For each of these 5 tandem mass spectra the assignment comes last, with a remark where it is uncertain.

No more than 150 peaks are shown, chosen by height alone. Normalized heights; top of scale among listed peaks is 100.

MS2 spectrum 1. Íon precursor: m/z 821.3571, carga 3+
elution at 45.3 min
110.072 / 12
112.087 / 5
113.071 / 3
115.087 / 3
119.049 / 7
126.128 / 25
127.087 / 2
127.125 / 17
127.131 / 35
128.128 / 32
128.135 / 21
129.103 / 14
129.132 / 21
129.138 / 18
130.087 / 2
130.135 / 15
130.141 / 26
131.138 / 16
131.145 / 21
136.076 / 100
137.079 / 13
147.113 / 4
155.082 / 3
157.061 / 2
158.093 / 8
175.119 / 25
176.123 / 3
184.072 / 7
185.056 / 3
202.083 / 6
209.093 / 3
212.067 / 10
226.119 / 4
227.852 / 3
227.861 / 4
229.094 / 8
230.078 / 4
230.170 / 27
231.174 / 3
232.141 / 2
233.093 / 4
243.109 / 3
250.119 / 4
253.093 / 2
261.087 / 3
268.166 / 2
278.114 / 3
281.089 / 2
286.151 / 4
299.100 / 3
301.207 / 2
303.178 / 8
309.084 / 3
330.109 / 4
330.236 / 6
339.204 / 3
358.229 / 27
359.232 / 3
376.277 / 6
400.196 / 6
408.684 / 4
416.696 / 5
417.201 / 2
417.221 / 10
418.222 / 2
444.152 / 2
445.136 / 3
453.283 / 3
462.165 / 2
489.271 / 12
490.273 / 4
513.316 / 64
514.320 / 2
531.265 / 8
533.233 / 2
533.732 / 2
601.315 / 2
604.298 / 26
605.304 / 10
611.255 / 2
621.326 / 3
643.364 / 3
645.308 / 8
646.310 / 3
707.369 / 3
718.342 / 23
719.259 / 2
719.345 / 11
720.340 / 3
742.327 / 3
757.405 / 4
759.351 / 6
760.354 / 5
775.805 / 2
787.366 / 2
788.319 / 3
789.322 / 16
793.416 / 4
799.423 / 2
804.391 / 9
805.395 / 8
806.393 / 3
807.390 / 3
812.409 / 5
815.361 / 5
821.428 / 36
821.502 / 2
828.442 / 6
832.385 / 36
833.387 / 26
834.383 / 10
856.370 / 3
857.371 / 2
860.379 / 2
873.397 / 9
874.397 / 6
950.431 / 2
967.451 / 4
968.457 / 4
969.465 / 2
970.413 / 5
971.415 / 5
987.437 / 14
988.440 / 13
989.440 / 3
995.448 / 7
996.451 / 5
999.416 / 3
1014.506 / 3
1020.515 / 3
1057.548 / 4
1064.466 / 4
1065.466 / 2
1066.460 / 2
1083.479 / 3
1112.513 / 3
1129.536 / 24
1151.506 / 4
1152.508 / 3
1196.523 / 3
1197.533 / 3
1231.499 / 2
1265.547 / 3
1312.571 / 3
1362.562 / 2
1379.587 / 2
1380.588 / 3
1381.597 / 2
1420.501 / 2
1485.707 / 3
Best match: [TMT6plex]-QMDNNYSNNYNNNNNNQR with an M+2 precursor [95%]
Intensity explained: 68%
Labelled peaks:
136.08	Y immonium
832.39	b5+
127.13	reporter ion
128.13	reporter ion
230.17	cleaved tag
358.23	b1+
130.14	reporter ion
833.39	b5+ 13C
604.30	b3+
175.12	y1+
126.13	reporter ion
718.34	b4+
128.14	reporter ion
129.13	reporter ion
131.15	reporter ion
129.14	reporter ion
127.13	reporter ion
131.14	reporter ion
130.14	reporter ion
987.44	y8+
137.08	Y immonium 13C
988.44	y8+ 13C
489.27	b2+
719.35	b4+ 13C
417.22	y3+
605.30	b3+ 13C
834.38	b5+ 13C2
873.40	y7+
804.39	a5+
805.40	a5+ 13C
229.09	internal NN
645.31	y5+
531.27	y4+
303.18	y2+
158.09	y1-NH3+
995.45	b6+
184.07	internal SN-H2O
202.08	internal SN
759.35	y6+
874.40	y7+ 13C
330.24	a1+
400.20	y3-NH3+
815.36	b5-NH3+
760.35	y6+ 13C
971.42	y8-NH3+ 13C
112.09	R-NH3 immonium
996.45	b6+ 13C
970.41	y8-NH3+
967.45	a6+
250.12	internal NY-CO
490.27	b2+ 13C
968.46	a6+ 13C
230.08	internal DN
1064.47	b7-H2O+
286.15	y2-NH3+
856.37	y7-NH3+
231.17	cleaved tag 13C
989.44	y8+ 13C2
806.39	a5+ 13C2
742.33	y6-NH3+
278.11	internal NY
1197.53	b8+ 13C
807.39	a5+ 13C3
1196.52	b8+
243.11	internal NQ
646.31	y5+ 13C
176.12	y1+ 13C
359.23	b1+ 13C
969.47	a6+ 13C2
1065.47	b7-H2O+ 13C
857.37	y7-NH3+ 13C
418.22	y3+ 13C

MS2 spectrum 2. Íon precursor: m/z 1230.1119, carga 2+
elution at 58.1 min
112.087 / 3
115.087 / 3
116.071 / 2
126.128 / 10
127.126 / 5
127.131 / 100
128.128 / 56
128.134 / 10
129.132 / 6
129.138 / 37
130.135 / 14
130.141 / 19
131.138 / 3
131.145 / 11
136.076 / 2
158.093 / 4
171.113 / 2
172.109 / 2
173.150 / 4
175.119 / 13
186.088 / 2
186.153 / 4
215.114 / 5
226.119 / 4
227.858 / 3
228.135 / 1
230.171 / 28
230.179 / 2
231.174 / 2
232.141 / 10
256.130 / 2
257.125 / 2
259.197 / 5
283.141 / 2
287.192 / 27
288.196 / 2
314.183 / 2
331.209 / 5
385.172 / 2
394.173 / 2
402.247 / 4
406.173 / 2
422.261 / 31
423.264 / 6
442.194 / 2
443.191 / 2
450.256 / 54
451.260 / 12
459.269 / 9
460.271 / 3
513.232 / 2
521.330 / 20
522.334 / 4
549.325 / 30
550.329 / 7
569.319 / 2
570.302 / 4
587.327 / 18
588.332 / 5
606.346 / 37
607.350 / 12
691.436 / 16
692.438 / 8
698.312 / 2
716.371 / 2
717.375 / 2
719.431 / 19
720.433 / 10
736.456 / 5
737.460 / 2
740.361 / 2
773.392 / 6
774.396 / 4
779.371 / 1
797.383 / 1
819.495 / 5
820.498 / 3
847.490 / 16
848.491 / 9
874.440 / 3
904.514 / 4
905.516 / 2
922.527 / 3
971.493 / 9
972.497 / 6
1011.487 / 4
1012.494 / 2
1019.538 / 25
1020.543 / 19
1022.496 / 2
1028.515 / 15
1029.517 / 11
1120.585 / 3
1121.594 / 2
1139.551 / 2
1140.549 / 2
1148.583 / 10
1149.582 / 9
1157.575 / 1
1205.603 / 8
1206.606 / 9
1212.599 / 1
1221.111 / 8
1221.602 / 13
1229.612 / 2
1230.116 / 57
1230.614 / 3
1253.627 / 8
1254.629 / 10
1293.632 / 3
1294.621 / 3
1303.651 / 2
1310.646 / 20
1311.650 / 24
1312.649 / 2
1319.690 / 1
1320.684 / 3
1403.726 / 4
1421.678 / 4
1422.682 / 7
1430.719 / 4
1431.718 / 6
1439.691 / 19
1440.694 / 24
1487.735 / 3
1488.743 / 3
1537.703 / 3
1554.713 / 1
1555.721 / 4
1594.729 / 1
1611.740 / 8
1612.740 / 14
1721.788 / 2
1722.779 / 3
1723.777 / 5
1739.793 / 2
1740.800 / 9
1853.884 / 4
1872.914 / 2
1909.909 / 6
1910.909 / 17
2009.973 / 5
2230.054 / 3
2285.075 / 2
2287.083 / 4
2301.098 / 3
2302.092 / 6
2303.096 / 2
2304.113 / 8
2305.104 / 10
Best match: [TMT6plex]-GYVGLQGDEGPQGPTGEQGAVGR with an M+1 precursor [99%]
Intensity explained: 91%
Labelled peaks:
127.13	reporter ion
1230.12	p++ 13C
128.13	reporter ion
450.26	b2+
129.14	reporter ion
606.35	b4+
422.26	a2+
549.33	b3+
230.17	cleaved tag
287.19	b1+
1019.54	b8+
1311.65	y14+ 13C
1440.69	y15+ 13C
521.33	a3+
1310.65	y14+
1439.69	y15+
719.43	b5+
1020.54	b8+ 13C
130.14	reporter ion
587.33	y6+
1910.91	y20+ 13C
691.44	a5+
847.49	b6+
1028.52	y11+
130.14	reporter ion
1612.74	y17+ 13C
175.12	y1+
607.35	b4+ 13C
451.26	b2+ 13C
1029.52	y11+ 13C
131.15	reporter ion
126.13	reporter ion
720.43	b5+ 13C
232.14	y2+
128.13	reporter ion
1148.58	b9+
1254.63	y13+ 13C
459.27	y5+
1740.80	y18+ 13C
971.49	y10+
848.49	b6+ 13C
1206.61	b10+ 13C
1149.58	b9+ 13C
1253.63	y13+
1611.74	y17+
692.44	a5+ 13C
1205.60	b10+
1221.11	p-NH3++
550.33	b3+ 13C
1422.68	y15-H2O+ 13C
1431.72	b12+ 13C
773.39	y8+
972.50	y10+ 13C
129.13	reporter ion
423.26	a2+ 13C
1909.91	y20+
215.11	y2-NH3+
819.50	a6+
259.20	a1+
331.21	y3+
588.33	y6+ 13C
1723.78	y18-NH3+ 13C
127.13	reporter ion
158.09	y1-NH3+
1853.88	b17-H2O+
774.40	y8+ 13C
522.33	a3+ 13C
570.30	y6-NH3+
904.51	b7+
402.25	y4+
226.12	internal PQ
1011.49	y11-NH3+
1555.72	y16+ 13C
1430.72	b12+
1421.68	y15-H2O+
1722.78	y18-NH3+
131.14	reporter ion
112.09	R-NH3 immonium
1293.63	y14-NH3+
1230.61	p++ 13C2
1488.74	b13+ 13C
1120.59	a9+
1487.74	b13+
820.50	a6+ 13C
460.27	y5+ 13C
1537.70	y16-NH3+
874.44	y9+
716.37	y7+
288.20	b1+ 13C
1739.79	y18+
283.14	internal GPQ
314.18	y3-NH3+
1139.55	y12-NH3+
231.17	cleaved tag 13C
905.52	b7+ 13C
1312.65	y14+ 13C2
186.09	internal QG
513.23	internal PTGEQ
1121.59	a9+ 13C
385.17	internal PTGE
171.11	internal GL
1012.49	y11-NH3+ 13C
136.08	Y immonium
1140.55	y12-NH3+ 13C
256.13	internal GPT
1229.61	p++
257.13	internal QGA
717.38	y7+ 13C
1721.79	y18-H2O+
1554.71	y16+
228.14	internal GAV

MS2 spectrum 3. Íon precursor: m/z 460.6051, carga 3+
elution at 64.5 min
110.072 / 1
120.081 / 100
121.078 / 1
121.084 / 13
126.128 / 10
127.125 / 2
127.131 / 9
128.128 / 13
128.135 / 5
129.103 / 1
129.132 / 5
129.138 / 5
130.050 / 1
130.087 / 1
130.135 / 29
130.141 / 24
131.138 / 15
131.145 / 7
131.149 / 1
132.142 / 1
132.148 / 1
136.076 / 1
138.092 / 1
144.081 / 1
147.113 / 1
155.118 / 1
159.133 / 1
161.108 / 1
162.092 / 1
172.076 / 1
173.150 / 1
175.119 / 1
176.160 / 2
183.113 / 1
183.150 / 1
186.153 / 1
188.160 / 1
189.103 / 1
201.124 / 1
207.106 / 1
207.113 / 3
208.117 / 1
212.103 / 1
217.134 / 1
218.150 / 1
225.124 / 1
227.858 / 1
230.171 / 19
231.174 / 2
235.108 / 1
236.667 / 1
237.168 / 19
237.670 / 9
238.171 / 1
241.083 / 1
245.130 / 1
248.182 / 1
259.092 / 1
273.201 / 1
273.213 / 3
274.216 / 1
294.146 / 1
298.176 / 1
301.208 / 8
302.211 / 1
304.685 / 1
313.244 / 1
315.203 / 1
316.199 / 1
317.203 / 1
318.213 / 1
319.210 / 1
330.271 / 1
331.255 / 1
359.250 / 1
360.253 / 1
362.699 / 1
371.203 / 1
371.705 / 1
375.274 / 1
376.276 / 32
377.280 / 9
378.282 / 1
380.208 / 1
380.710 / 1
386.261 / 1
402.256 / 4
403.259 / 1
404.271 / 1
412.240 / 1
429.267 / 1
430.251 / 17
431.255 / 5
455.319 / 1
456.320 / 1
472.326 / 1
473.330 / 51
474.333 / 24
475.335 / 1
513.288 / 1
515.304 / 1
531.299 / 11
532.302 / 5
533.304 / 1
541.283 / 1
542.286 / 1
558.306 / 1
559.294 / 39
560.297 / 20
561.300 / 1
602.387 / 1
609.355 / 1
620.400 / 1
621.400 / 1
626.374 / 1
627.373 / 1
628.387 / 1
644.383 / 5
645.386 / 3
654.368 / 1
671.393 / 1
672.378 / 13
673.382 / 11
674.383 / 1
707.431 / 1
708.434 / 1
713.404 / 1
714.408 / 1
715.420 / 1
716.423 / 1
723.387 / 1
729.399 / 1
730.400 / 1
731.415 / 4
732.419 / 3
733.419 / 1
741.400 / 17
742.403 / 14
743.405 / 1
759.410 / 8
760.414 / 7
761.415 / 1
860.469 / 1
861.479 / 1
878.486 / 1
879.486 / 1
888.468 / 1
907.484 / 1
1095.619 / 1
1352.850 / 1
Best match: [TMT6plex]-AEELSFPK[TMT6plex] with an M+1 precursor [99%]
Intensity explained: 95%
Labelled peaks:
120.08	F immonium
473.33	y2+
559.29	b3+
376.28	y1+
130.14	reporter ion
130.14	reporter ion
474.33	y2+ 13C
560.30	b3+ 13C
237.17	y2++
230.17	cleaved tag
741.40	b5-H2O+
430.25	b2+
131.14	reporter ion
742.40	b5-H2O+ 13C
128.13	reporter ion
672.38	b4+
121.08	F immonium 13C
531.30	a3+
673.38	b4+ 13C
126.13	reporter ion
377.28	y1+ 13C
127.13	reporter ion
237.67	y2++ 13C
759.41	b5+
301.21	b1+
760.41	b5+ 13C
131.15	reporter ion
128.14	reporter ion
532.30	a3+ 13C
129.14	reporter ion
431.26	b2+ 13C
644.38	a4+
129.13	reporter ion
402.26	a2+
731.42	a5+
207.11	internal SF-CO
273.21	a1+
732.42	a5+ 13C
645.39	a4+ 13C
231.17	cleaved tag 13C
127.13	reporter ion
541.28	b3-H2O+
302.21	b1+ 13C
620.40	y3+
403.26	a2+ 13C
621.40	y3+ 13C
561.30	b3+ 13C2
743.41	b5-H2O+ 13C2
183.11	internal LS-H2O
475.34	y2+ 13C2
708.43	y4+ 13C
707.43	y4+
542.29	b3-H2O+ 13C
208.12	internal SF-CO 13C
201.12	internal LS
132.14	reporter ion 13C
359.25	y1-NH3+
274.22	a1+ 13C
238.17	y2++ 13C2
674.38	b4+ 13C2
761.42	b5+ 13C2
241.08	internal EE-H2O
455.32	y2-H2O+
131.15	reporter ion
533.30	a3+ 13C2
654.37	b4-H2O+
888.47	b6-H2O+
217.13	internal FP-CO
412.24	b2-H2O+
245.13	internal FP
378.28	y1+ 13C2
259.09	internal EE
733.42	a5+ 13C2
132.15	reporter ion 13C
360.25	y1-NH3+ 13C
235.11	internal SF
602.39	y3-H2O+
456.32	y2-H2O+ 13C

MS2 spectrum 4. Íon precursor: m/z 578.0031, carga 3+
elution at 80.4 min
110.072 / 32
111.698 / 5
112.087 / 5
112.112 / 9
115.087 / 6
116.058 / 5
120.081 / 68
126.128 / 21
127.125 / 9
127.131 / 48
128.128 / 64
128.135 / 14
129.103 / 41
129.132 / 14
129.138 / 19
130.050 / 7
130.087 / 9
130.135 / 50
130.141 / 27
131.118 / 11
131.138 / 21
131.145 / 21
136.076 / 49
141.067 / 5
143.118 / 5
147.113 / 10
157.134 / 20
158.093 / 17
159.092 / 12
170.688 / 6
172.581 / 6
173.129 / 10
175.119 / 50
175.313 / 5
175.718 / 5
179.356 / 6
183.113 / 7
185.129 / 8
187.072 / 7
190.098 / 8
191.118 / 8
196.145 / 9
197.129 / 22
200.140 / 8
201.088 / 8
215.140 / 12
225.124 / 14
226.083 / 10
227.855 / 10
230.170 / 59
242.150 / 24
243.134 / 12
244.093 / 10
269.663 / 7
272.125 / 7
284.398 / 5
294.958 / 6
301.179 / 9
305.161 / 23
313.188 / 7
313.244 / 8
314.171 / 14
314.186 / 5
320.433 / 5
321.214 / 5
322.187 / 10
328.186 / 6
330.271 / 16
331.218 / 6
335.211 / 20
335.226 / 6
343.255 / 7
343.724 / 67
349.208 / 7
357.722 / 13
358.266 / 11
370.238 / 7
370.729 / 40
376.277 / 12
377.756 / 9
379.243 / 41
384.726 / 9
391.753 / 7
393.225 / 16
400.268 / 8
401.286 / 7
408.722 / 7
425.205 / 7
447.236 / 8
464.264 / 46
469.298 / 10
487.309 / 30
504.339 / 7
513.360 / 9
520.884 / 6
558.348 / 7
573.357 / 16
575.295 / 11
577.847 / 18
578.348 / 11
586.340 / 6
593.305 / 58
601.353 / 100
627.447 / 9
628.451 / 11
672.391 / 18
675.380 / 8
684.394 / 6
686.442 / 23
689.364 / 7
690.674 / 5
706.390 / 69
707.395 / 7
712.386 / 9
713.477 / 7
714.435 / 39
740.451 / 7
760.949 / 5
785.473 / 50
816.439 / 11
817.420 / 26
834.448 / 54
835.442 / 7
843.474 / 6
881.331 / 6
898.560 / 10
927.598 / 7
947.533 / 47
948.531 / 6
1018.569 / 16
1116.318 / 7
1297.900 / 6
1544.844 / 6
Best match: K[TMT6plex]ENIALQLEAAFR [55%]; or [TMT6plex]-KENIALQLEAAFR [45%]
Labelled peaks (best match):
601.35	b3+
706.39	y6+
120.08	F immonium
128.13	reporter ion
230.17	cleaved tag
593.31	y5+
834.45	y7+
130.14	reporter ion
175.12	y1+
785.47	b5+
127.13	reporter ion
947.53	y8+
464.26	y4+
714.44	b4+
487.31	b2+
130.14	reporter ion
817.42	y7-NH3+
242.15	internal LQ
686.44	a4+
305.16	y2-NH3+
126.13	reporter ion
131.14	reporter ion
131.15	reporter ion
157.13	internal IA-CO
129.14	reporter ion
158.09	y1-NH3+
330.27	a1+
573.36	a3+
393.23	y3+
1018.57	y9+
129.13	reporter ion
314.17	internal LEA
128.14	reporter ion
225.12	internal LE-H2O
357.72	b4++
243.13	internal LE
215.14	internal LE-CO
816.44	y7-H2O+
575.30	y5-H2O+
322.19	y2+
244.09	internal EN
226.08	internal EN-H2O
469.30	b2-H2O+
898.56	b6+
384.73	b5-NH3++
127.13	reporter ion
301.18	b3++
447.24	y4-NH3+
201.09	internal EA
185.13	internal IA
408.72	y7-H2O++
707.40	y6+ 13C
313.19	internal ALQ
349.21	b4-NH3++
272.13	internal EAA
689.36	y6-NH3+
948.53	y8+ 13C
112.09	R-NH3 immonium

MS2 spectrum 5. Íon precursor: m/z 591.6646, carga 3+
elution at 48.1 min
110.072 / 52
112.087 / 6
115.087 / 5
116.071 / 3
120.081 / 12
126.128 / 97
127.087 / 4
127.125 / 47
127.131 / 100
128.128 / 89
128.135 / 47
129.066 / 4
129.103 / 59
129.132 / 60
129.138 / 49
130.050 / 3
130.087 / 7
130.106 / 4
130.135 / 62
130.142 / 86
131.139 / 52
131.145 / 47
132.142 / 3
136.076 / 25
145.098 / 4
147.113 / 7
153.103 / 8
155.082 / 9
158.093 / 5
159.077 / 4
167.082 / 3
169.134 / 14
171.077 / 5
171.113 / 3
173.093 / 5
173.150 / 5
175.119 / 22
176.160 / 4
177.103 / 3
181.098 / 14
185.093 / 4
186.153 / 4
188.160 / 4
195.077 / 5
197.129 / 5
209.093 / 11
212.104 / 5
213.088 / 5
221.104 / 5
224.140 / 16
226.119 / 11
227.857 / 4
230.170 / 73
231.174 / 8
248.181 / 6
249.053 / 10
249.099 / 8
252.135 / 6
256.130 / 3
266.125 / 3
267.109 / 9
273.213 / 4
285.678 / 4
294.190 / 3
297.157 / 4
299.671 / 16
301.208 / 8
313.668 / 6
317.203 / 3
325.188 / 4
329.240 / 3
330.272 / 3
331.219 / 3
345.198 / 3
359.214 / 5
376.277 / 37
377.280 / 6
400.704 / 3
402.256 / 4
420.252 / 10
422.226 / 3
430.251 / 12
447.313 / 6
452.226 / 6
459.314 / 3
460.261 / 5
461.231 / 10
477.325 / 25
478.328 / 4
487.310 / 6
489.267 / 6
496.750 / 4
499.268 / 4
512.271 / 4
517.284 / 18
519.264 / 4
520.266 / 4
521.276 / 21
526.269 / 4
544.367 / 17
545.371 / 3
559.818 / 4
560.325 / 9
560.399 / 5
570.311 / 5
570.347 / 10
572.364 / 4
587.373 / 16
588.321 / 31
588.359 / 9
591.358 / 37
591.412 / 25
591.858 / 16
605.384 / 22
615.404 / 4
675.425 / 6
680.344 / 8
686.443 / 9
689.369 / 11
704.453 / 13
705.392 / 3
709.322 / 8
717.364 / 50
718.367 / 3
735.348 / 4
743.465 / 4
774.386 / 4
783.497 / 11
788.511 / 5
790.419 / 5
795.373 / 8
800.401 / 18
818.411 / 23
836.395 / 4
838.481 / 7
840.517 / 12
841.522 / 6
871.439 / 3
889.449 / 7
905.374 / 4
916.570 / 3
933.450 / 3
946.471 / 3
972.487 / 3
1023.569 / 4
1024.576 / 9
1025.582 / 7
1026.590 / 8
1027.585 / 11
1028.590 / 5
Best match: none found

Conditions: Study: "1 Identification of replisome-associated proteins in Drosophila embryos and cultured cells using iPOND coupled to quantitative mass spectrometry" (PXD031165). The sample comes from Drosophila melanogaster. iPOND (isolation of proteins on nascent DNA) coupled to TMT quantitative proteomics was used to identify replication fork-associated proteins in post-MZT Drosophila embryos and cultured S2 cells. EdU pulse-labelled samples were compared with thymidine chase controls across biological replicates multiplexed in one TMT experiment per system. The sample: extract: iPOND streptavidin pull-down of EdU-labelled nascent chromatin; multiplexed conditions: EdU pulse and thymidine chase replicates. Proteins were proteolysed with trypsin. Fragmentation was carried out by HCD.